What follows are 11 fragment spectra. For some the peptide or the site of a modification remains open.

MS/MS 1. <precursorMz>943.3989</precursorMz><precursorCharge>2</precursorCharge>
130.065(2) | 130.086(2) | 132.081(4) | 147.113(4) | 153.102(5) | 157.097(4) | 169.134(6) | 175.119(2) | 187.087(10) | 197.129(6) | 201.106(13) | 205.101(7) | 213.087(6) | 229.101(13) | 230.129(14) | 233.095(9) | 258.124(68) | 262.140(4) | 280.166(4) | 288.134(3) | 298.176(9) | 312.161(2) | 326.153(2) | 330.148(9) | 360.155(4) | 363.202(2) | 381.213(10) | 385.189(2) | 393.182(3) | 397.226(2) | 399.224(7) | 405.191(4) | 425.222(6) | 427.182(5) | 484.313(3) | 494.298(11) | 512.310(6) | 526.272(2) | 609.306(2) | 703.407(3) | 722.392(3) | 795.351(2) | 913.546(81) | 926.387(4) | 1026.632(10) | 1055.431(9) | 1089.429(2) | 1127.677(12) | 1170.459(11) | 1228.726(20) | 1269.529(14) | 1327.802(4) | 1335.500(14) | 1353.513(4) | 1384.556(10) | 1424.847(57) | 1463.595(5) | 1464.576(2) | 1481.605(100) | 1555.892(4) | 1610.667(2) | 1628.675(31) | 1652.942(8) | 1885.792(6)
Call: AWFPDVDEMMRDMDK
Estimated probability: 99%
Elemental formula: C81H120N20O26S3 | Matched intensity: 45% | Organism: Nitrososphaera viennensis
Peaks accounted for:
130.065(2) (?) | 130.086(2) (y1-NH3) | 132.081(4) (?) | 147.113(4) (y1) | 153.102(5) (?) | 157.097(4) (?) | 169.134(6) (?) | 175.119(2) (?) | 187.087(10) (?) | 197.129(6) (?) | 201.106(13) (?) | 205.101(7) (?) | 213.087(6) (internal PD) | 229.101(13) (?) | 230.129(14) (a2) | 233.095(9) (?) | 258.124(68) (b2) | 262.140(4) (y2) | 280.166(4) (?) | 288.134(3) (?) | 298.176(9) (?) | 312.161(2) (?) | 326.153(2) (?) | 330.148(9) (?) | 360.155(4) (internal FPD) | 363.202(2) (?) | 381.213(10) (?) | 385.189(2) (?) | 393.182(3) (y3) | 397.226(2) (?) | 399.224(7) (?) | 405.191(4) (b3) | 425.222(6) (?) | 427.182(5) (internal PDVD) | 484.313(3) (?) | 494.298(11) (?) | 512.310(6) (?) | 526.272(2) (?) | 609.306(2) (?) | 703.407(3) (?) | 722.392(3) (?) | 795.351(2) (y6) | 913.546(81) (?) | 926.387(4) (y7) | 1026.632(10) (?) | 1055.431(9) (y8) | 1089.429(2) (?) | 1127.677(12) (?) | 1170.459(11) (y9) | 1228.726(20) (?) | 1269.529(14) (y10) | 1327.802(4) (?) | 1335.500(14) (?) | 1353.513(4) (?) | 1384.556(10) (y11) | 1424.847(57) (?) | 1463.595(5) (y12-H2O) | 1464.576(2) (y12-NH3) | 1481.605(100) (y12) | 1555.892(4) (?) | 1610.667(2) (y13-H2O) | 1628.675(31) (y13) | 1652.942(8) (?) | 1885.792(6) (precursor)

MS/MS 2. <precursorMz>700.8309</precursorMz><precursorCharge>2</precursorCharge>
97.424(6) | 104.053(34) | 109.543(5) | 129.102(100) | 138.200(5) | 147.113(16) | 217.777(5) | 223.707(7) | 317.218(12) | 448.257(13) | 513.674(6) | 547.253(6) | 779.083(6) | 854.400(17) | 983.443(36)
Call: ASMKEYQDMGIK
Estimated probability: 90%
Elemental formula: C59H97N15O20S2 | Matched intensity: 85% | Organism: Nitrososphaera viennensis
Peaks accounted for:
97.424(6) (?) | 104.053(34) (imm(M)) | 109.543(5) (?) | 129.102(100) (y1-H2O) | 138.200(5) (?) | 147.113(16) (y1) | 217.777(5) (?) | 223.707(7) (?) | 317.218(12) (y3) | 448.257(13) (y4) | 513.674(6) (?) | 547.253(6) (b5) | 779.083(6) (?) | 854.400(17) (y7) | 983.443(36) (y8)

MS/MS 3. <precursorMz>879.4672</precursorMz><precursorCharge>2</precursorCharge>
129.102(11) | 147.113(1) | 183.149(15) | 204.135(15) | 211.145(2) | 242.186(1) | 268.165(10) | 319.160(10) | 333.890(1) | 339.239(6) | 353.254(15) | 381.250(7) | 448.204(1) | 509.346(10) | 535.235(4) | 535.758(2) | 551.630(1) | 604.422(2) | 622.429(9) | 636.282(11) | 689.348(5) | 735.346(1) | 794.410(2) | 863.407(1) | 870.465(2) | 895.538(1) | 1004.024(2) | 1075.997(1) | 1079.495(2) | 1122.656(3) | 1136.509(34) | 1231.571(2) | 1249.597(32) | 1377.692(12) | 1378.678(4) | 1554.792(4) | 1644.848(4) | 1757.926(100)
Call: IGPIKLGSEQVTSEDGK
Estimated probability: 99%
Elemental formula: C75H128N20O28 | Matched intensity: 97% | Organism: Nitrososphaera viennensis
Peaks accounted for:
129.102(11) (y1-H2O) | 147.113(1) (y1) | 183.149(15) (internal PI-CO) | 204.135(15) (y2) | 211.145(2) (internal PI) | 242.186(1) (internal IK) | 268.165(10) (b3) | 319.160(10) (y3) | 333.890(1) (?) | 339.239(6) (internal PIK) | 353.254(15) (a4) | 381.250(7) (b4) | 448.204(1) (y4) | 509.346(10) (b5) | 535.235(4) (y5) | 535.758(2) (?) | 551.630(1) (?) | 604.422(2) (b6-H2O) | 622.429(9) (b6) | 636.282(11) (y6) | 689.348(5) (y13++) | 735.346(1) (y7) | 794.410(2) (y15++) | 863.407(1) (y8) | 870.465(2) (precursor-H2O++) | 895.538(1) (b9) | 1004.024(2) (?) | 1075.997(1) (?) | 1079.495(2) (y10) | 1122.656(3) (b11) | 1136.509(34) (y11) | 1231.571(2) (y12-H2O) | 1249.597(32) (y12) | 1377.692(12) (y13) | 1378.678(4) (?) | 1554.792(4) (b15) | 1644.848(4) (y16) | 1757.926(100) (precursor)

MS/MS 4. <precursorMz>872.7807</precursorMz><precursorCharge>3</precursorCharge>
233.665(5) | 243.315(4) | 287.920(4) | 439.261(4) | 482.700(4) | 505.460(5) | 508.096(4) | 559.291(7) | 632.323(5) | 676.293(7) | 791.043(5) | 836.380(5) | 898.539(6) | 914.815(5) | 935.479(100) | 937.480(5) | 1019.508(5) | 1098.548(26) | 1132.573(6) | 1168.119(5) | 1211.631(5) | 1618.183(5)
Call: TSTPILDQYIMAALYPTYENALK
Estimated probability: 60%
Peaks accounted for:
233.665(5) (?) | 243.315(4) (?) | 287.920(4) (?) | 439.261(4) (?) | 482.700(4) (?) | 505.460(5) (?) | 508.096(4) (?) | 559.291(7) (?) | 632.323(5) (?) | 676.293(7) (internal PTYENA) | 791.043(5) (?) | 836.380(5) (?) | 898.539(6) (?) | 914.815(5) (?) | 935.479(100) (y8) | 937.480(5) (?) | 1019.508(5) (b9) | 1098.548(26) (y9) | 1132.573(6) (b10) | 1168.119(5) (?) | 1211.631(5) (y10) | 1618.183(5) (?)

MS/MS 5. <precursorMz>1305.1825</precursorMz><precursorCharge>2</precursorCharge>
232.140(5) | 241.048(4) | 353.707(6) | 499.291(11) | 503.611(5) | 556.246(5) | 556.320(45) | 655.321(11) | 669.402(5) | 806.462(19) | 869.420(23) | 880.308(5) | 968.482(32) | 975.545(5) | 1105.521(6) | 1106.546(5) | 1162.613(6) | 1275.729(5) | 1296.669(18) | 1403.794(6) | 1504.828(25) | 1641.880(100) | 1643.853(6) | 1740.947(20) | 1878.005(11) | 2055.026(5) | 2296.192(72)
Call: ALEPGTYHVHTQLNIEHIGPGLGR
Estimated probability: 99%
Elemental formula: C116H181N35O34 | Matched intensity: 83% | Organism: Nitrososphaera viennensis
Peaks accounted for:
232.140(5) (y2) | 241.048(4) (?) | 353.707(6) (?) | 499.291(11) (?) | 503.611(5) (?) | 556.246(5) (?) | 556.320(45) (y6) | 655.321(11) (internal PGTYHV) | 669.402(5) (y7) | 806.462(19) (y8) | 869.420(23) (b8) | 880.308(5) (?) | 968.482(32) (b9) | 975.545(5) (?) | 1105.521(6) (?) | 1106.546(5) (?) | 1162.613(6) (?) | 1275.729(5) (?) | 1296.669(18) (precursor-NH3++) | 1403.794(6) (?) | 1504.828(25) (y14) | 1641.880(100) (y15) | 1643.853(6) (?) | 1740.947(20) (y16) | 1878.005(11) (y17) | 2055.026(5) (?) | 2296.192(72) (y21)

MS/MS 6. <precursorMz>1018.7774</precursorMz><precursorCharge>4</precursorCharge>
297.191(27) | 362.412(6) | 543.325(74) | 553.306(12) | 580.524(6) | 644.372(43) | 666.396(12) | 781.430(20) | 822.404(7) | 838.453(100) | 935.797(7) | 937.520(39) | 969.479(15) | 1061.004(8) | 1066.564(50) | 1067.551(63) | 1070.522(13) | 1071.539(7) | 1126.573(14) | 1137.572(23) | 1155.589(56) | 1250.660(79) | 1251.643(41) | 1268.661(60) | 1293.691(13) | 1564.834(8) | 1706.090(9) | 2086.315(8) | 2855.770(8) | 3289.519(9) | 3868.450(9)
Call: LQTNLHDFVSIPAKQQIEMDIQTQNIEVGHTPASIR
Estimated probability: 90%
Elemental formula: C177H287N51O57S | Matched intensity: 82% | Organism: Nitrososphaera viennensis
Peaks accounted for:
297.191(27) (internal PAK) | 362.412(6) (?) | 543.325(74) (y5) | 553.306(12) (internal PAKQQ) | 580.524(6) (?) | 644.372(43) (y6) | 666.396(12) (internal PAKQQI) | 781.430(20) (y7) | 822.404(7) (b7) | 838.453(100) (y8) | 935.797(7) (?) | 937.520(39) (y9) | 969.479(15) (b8) | 1061.004(8) (?) | 1066.564(50) (y10) | 1067.551(63) (?) | 1070.522(13) (?) | 1071.539(7) (?) | 1126.573(14) (y20++) | 1137.572(23) (b10-H2O) | 1155.589(56) (b10) | 1250.660(79) (b11-H2O) | 1251.643(41) (b11-NH3) | 1268.661(60) (b11) | 1293.691(13) (y12) | 1564.834(8) (b14) | 1706.090(9) (?) | 2086.315(8) (?) | 2855.770(8) (?) | 3289.519(9) (?) | 3868.450(9) (?)

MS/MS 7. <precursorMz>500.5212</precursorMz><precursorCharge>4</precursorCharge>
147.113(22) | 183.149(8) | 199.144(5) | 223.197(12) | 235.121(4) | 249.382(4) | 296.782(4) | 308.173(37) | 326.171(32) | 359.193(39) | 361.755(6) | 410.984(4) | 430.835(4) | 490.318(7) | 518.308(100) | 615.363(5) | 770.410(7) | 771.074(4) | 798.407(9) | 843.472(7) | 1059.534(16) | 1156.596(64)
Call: AVHPLPIDPTGRVESAPDK
Estimated probability: 90%
Elemental formula: C88H143N25O28 | Matched intensity: 84% | Organism: Nitrososphaera viennensis
Peaks accounted for:
147.113(22) (y1) | 183.149(8) (?) | 199.144(5) (?) | 223.197(12) (?) | 235.121(4) (internal HP) | 249.382(4) (?) | 296.782(4) (?) | 308.173(37) (b3) | 326.171(32) (internal PID) | 359.193(39) (y3) | 361.755(6) (?) | 410.984(4) (?) | 430.835(4) (?) | 490.318(7) (a5) | 518.308(100) (b5) | 615.363(5) (b6) | 770.410(7) (?) | 771.074(4) (?) | 798.407(9) (?) | 843.472(7) (b8) | 1059.534(16) (y10) | 1156.596(64) (y11)

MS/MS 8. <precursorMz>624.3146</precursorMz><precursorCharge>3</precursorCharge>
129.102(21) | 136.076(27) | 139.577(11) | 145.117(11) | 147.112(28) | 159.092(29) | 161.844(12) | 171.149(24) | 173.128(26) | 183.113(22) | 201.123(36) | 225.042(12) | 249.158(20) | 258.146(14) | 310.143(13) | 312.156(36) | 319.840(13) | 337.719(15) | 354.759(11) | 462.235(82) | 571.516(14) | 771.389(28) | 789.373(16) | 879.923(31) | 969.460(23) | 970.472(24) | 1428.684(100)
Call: ISELGGRAPSNPTEWEK
Estimated probability: 90%
Elemental formula: C81H127N23O28 | Matched intensity: 63% | Organism: Nitrososphaera viennensis
Peaks accounted for:
129.102(21) (y1-H2O) | 136.076(27) (?) | 139.577(11) (?) | 145.117(11) (?) | 147.112(28) (y1) | 159.092(29) (imm(W)) | 161.844(12) (?) | 171.149(24) (?) | 173.128(26) (a2) | 183.113(22) (b2-H2O) | 201.123(36) (b2) | 225.042(12) (?) | 249.158(20) (?) | 258.146(14) (y2-H2O) | 310.143(13) (?) | 312.156(36) (b3-H2O) | 319.840(13) (?) | 337.719(15) (?) | 354.759(11) (?) | 462.235(82) (y3) | 571.516(14) (?) | 771.389(28) (y14++) | 789.373(16) (y6) | 879.923(31) (?) | 969.460(23) (?) | 970.472(24) (?) | 1428.684(100) (y13)

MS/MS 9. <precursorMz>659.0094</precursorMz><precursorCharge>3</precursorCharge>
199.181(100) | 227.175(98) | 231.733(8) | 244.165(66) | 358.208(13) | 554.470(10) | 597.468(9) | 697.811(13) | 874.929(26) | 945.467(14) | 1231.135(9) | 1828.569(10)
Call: ILIMSNTEKDGQSSINPK
Estimated probability: 60%
Peaks accounted for:
199.181(100) (a2) | 227.175(98) (b2) | 231.733(8) (?) | 244.165(66) (y2) | 358.208(13) (y3) | 554.470(10) (?) | 597.468(9) (?) | 697.811(13) (?) | 874.929(26) (y16++) | 945.467(14) (y9) | 1231.135(9) (?) | 1828.569(10) (?)

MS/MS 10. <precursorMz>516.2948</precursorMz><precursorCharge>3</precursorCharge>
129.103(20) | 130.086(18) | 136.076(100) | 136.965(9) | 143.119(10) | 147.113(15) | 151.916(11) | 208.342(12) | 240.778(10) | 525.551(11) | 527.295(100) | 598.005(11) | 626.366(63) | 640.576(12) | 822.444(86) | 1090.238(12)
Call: RAALDVVYQRLDK
Estimated probability: 90%
Elemental formula: C68H115N21O20 | Matched intensity: 80% | Organism: Nitrososphaera viennensis
Peaks accounted for:
129.103(20) (y1-H2O) | 130.086(18) (y1-NH3) | 136.076(100) (imm(Y)) | 136.965(9) (?) | 143.119(10) (?) | 147.113(15) (y1) | 151.916(11) (?) | 208.342(12) (?) | 240.778(10) (?) | 525.551(11) (?) | 527.295(100) (b5) | 598.005(11) (?) | 626.366(63) (b6) | 640.576(12) (?) | 822.444(86) (y6) | 1090.238(12) (?)

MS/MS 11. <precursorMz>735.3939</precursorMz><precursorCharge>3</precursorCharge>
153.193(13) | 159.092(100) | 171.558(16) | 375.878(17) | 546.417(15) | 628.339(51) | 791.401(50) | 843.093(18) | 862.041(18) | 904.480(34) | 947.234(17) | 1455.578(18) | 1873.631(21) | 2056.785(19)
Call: TFFNHILQLWIYPELNR
Estimated probability: 60%
Peaks accounted for:
153.193(13) (?) | 159.092(100) (imm(W)) | 171.558(16) (?) | 375.878(17) (?) | 546.417(15) (?) | 628.339(51) (y5) | 791.401(50) (y6) | 843.093(18) (?) | 862.041(18) (?) | 904.480(34) (y7) | 947.234(17) (?) | 1455.578(18) (?) | 1873.631(21) (?) | 2056.785(19) (?)

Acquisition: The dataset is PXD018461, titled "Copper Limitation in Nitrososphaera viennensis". organism=Nitrososphaera viennensis EN76. The study examines how the soil ammonia-oxidizing archaeon Nitrososphaera viennensis responds to copper limitation induced by the chelator TETA. Transcriptomics compared copper-limited and copper-replete cultures. Proteomics covered only two copper-limited cultures harvested on day 13, with no control proteomes. Protein cleavage by trypsin. Spectrometer: Q Exactive Plus. Where isotope peaks gave a fragment's charge, it was converted to its singly charged m/z.